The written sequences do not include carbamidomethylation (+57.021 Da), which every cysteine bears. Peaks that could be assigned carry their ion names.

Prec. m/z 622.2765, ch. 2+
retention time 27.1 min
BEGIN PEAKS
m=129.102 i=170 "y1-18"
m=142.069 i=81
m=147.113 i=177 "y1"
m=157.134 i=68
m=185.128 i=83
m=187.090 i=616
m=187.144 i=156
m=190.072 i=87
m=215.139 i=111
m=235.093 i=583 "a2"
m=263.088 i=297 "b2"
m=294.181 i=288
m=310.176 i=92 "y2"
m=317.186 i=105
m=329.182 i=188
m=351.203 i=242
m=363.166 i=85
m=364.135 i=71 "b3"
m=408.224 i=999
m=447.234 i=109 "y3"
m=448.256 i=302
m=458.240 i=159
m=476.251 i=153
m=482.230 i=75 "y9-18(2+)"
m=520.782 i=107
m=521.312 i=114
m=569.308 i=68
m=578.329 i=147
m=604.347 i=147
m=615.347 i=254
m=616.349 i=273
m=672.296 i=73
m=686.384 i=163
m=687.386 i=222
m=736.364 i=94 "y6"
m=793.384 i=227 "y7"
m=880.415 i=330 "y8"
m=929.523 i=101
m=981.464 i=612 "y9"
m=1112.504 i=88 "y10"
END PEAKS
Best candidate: MMTSGSTTHYK (firm, 99%)
Modifications: none
Molecular formula: C51H82N14O18S2
Theoretical neutral mass: 1242.5373 Da
Matched intensity: 35%
Bond coverage: 8 of 10
From protein: ADP/ATP translocase (A0A0F7SX68)
Protein's organism: Phaffia rhodozyma
Peptide ends: one end was not made by the enzyme

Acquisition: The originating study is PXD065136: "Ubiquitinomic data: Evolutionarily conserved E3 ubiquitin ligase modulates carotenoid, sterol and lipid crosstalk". The analysed material came from Phaffia rhodozyma. Sample conditions: strain: CBS 6938; genotype: wild type; material: cells; time: 12 h culture; extract: K-ε-GG ubiquitin remnant peptide enrichment. The digesting enzyme was trypsin. These are HCD spectra acquired on Q Exactive HF-X.